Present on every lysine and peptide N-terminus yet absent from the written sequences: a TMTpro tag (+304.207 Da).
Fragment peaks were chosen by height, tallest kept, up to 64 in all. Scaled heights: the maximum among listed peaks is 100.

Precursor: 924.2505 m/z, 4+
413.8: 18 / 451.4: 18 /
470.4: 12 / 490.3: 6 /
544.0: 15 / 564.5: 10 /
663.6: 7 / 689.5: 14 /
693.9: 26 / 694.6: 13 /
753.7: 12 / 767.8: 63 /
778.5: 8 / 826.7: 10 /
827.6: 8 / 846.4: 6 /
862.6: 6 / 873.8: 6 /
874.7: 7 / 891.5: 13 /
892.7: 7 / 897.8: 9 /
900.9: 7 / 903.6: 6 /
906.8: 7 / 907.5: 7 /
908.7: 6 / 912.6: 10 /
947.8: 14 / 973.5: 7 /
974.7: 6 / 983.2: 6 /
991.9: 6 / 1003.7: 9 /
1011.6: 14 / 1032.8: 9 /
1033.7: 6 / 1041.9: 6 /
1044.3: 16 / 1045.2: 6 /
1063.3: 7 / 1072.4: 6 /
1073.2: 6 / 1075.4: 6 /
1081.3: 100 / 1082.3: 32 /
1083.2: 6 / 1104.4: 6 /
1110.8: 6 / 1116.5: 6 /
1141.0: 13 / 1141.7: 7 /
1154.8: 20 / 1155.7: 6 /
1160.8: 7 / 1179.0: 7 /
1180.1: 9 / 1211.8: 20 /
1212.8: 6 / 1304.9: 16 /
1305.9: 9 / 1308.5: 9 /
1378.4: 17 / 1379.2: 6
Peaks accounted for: y1 +K at 451.4, y2 +I at 564.5, y3 +V at 663.6, y4 +D at 778.5, y5 +L at 891.5, y13^2 at 947.8, y15^2 +GI at 1032.8, y16^2 +P at 1081.3, y17^2 +F at 1154.8, y18^2 +N at 1211.8, y19^2 +W at 1304.9, y20^2 +F at 1378.4, b4 at 689.5, b5 +H at 826.7, b5^2 at 413.8, b6^2 +I at 470.4, b7^2 +F at 544.0, b9^2 +WN at 693.9, b10^2 +F at 767.8, b14^2 at 974.7, b23^3 at 1011.6, b24^3 +V at 1044.3, y5 isotope at 892.7
Best candidate: EAALHIFWNFPGIFGNQQQHYLDVIK (secure)
Modified residues: only the fixed ones | Elemental formula: C163[13C]14H259N39[15N]4O43 | Monoisotopic mass: 3692.9753 Da | Cleavages seen: 15 of 25 | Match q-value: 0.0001 | Source protein: Importin-5 (IPO5, O00410) | Protein's organism: Homo sapiens | Observed mass: 3692.973 Da | Stretches of unproven order: E1-L4, G12-I13, G15-Y21

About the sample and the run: The sample is from Homo sapiens. Sample conditions: strain: HEK293T; material: cultured cells; extract: AHA-labelled newly synthesized proteins, streptavidin enrichment. The enzyme used for digestion was trypsin. Instrument used: Orbitrap Fusion Lumos. Fragmentation used: CID. Expect fragment mass errors of up to 0.5 m/z.